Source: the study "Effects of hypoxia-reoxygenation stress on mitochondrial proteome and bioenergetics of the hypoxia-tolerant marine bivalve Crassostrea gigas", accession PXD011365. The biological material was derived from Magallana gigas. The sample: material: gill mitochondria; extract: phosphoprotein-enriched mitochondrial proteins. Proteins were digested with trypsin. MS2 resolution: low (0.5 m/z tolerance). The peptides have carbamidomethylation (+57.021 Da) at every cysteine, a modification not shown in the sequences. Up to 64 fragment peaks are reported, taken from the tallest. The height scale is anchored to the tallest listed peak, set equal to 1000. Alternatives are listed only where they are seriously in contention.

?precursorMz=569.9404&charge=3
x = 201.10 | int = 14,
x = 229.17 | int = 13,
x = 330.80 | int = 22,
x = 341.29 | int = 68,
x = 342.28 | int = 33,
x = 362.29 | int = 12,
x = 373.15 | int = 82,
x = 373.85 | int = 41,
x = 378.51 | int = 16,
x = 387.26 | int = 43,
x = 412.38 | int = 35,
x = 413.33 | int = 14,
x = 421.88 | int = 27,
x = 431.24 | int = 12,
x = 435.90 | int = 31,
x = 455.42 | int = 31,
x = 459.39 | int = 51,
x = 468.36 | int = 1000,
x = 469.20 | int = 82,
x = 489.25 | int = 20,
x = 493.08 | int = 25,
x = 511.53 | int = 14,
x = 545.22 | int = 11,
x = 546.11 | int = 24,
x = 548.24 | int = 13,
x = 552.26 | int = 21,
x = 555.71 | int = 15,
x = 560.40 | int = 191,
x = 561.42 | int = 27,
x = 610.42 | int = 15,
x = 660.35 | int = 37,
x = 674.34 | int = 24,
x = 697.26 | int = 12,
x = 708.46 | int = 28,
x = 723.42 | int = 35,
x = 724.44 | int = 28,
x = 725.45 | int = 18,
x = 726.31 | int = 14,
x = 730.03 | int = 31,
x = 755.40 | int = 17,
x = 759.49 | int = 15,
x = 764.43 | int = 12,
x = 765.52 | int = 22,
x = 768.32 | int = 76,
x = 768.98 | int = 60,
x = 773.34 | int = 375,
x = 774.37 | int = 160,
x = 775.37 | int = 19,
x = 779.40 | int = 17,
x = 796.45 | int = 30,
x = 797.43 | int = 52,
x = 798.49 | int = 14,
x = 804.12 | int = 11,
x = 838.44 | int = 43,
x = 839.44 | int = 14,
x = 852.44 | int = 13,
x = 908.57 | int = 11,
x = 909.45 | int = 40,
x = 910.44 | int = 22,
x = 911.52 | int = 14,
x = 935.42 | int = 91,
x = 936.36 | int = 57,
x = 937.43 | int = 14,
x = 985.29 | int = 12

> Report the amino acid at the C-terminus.
That is lysine (K).

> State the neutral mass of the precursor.
1706.799 Da, which is the difference m/z − 1.00728 multiplied by 3.

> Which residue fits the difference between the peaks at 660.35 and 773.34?
Here the gap is 112.99, a match for leucine or isoleucine (L/I) with its residue mass of 113.08.

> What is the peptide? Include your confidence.
TAEKDDIPDYAQVDK
Assignment confidence: 99%
Also possible: -

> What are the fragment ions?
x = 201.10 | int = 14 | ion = ?,
x = 229.17 | int = 13 | ion = ?,
x = 330.80 | int = 22 | ion = b(6)²⁺,
x = 341.29 | int = 68 | ion = ?,
x = 342.28 | int = 33 | ion = ?,
x = 362.29 | int = 12 | ion = ?,
x = 373.15 | int = 82 | ion = ?,
x = 373.85 | int = 41 | ion = ?,
x = 378.51 | int = 16 | ion = ?,
x = 387.26 | int = 43 | ion = b(7)²⁺,
x = 412.38 | int = 35 | ion = ?,
x = 413.33 | int = 14 | ion = ?,
x = 421.88 | int = 27 | ion = ?,
x = 431.24 | int = 12 | ion = ?,
x = 435.90 | int = 31 | ion = b(8)²⁺,
x = 455.42 | int = 31 | ion = ?,
x = 459.39 | int = 51 | ion = ?,
x = 468.36 | int = 1000 | ion = y(8)²⁺,
x = 469.20 | int = 82 | ion = ?,
x = 489.25 | int = 20 | ion = y(4),
x = 493.08 | int = 25 | ion = ?,
x = 511.53 | int = 14 | ion = ?,
x = 545.22 | int = 11 | ion = ?,
x = 546.11 | int = 24 | ion = ?,
x = 548.24 | int = 13 | ion = ?,
x = 552.26 | int = 21 | ion = ?,
x = 555.71 | int = 15 | ion = ?,
x = 560.40 | int = 191 | ion = y(5),
x = 561.42 | int = 27 | ion = y(5) iso1,
x = 610.42 | int = 15 | ion = ?,
x = 660.35 | int = 37 | ion = b(6),
x = 674.34 | int = 24 | ion = b(12)²⁺,
x = 697.26 | int = 12 | ion = ?,
x = 708.46 | int = 28 | ion = ?,
x = 723.42 | int = 35 | ion = y(6),
x = 724.44 | int = 28 | ion = ?,
x = 725.45 | int = 18 | ion = ?,
x = 726.31 | int = 14 | ion = ?,
x = 730.03 | int = 31 | ion = ?,
x = 755.40 | int = 17 | ion = ?,
x = 759.49 | int = 15 | ion = ?,
x = 764.43 | int = 12 | ion = ?,
x = 765.52 | int = 22 | ion = ?,
x = 768.32 | int = 76 | ion = y(13)²⁺,
x = 768.98 | int = 60 | ion = ?,
x = 773.34 | int = 375 | ion = b(7),
x = 774.37 | int = 160 | ion = b(7) iso1,
x = 775.37 | int = 19 | ion = ?,
x = 779.40 | int = 17 | ion = ?,
x = 796.45 | int = 30 | ion = ?,
x = 797.43 | int = 52 | ion = ?,
x = 798.49 | int = 14 | ion = ?,
x = 804.12 | int = 11 | ion = ?,
x = 838.44 | int = 43 | ion = y(7),
x = 839.44 | int = 14 | ion = y(7) iso1,
x = 852.44 | int = 13 | ion = ?,
x = 908.57 | int = 11 | ion = ?,
x = 909.45 | int = 40 | ion = ?,
x = 910.44 | int = 22 | ion = ?,
x = 911.52 | int = 14 | ion = ?,
x = 935.42 | int = 91 | ion = y(8),
x = 936.36 | int = 57 | ion = y(8) iso1,
x = 937.43 | int = 14 | ion = ?,
x = 985.29 | int = 12 | ion = ?

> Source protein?
Integrin alpha-4 (CGI_10023513, K1QIL4), residues 1028 to 1042.

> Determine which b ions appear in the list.
b6, b7, b8 and b12.